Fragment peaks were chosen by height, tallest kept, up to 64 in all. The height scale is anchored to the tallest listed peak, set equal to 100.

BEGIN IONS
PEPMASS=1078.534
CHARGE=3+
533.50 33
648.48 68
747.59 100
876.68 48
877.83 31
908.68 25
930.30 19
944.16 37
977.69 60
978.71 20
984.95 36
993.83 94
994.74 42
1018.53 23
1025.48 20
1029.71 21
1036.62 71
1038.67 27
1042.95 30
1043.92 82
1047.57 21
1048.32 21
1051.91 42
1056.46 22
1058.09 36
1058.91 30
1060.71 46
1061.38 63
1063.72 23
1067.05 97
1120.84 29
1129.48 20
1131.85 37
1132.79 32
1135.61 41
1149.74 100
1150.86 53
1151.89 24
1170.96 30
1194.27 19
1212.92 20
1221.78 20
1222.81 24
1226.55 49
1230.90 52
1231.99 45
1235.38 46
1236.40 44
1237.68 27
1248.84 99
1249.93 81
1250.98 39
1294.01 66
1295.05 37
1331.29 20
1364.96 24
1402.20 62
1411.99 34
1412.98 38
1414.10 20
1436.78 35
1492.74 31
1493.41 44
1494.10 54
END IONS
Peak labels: 533.50 (y5); 648.48 (y6); 747.59 (y7); 876.68 (y8); 977.69 (y9); 993.83 (y17^2+); 1331.29 (y23^2+); 1036.62 (b10); 1248.84 (b12); 1129.48 (b20^2+); 1294.01 (b23^2+); 1170.96 (b21-18^2+); 1235.38 (b22-18^2+); 1042.95 (y18^2+ or b18^2+); 1149.74 (y11 or b11); 877.83 (y8 iso1); 978.71 (y9 iso1)
Leading candidate: LTGSTLYQTALVDQW[+31.9898]IDFATTEVDTSLGR
Confidence: speculative, 35%
Lower-ranked matches: none
Observed mass: 3232.580 Da

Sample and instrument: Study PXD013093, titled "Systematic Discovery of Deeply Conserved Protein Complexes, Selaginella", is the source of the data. Organism(s): Selaginella moellendorffii. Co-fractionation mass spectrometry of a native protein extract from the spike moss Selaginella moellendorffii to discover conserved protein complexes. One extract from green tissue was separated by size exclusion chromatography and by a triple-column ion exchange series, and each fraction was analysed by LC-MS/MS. Experimental condition: run type: fraction series; material: green tissue; extract: native protein extract, size exclusion chromatography; fraction: SEC fraction 06. Enzyme: trypsin. Data acquired on Orbitrap Fusion Lumos. Fragment masses are of low resolution, good to about 0.5 m/z.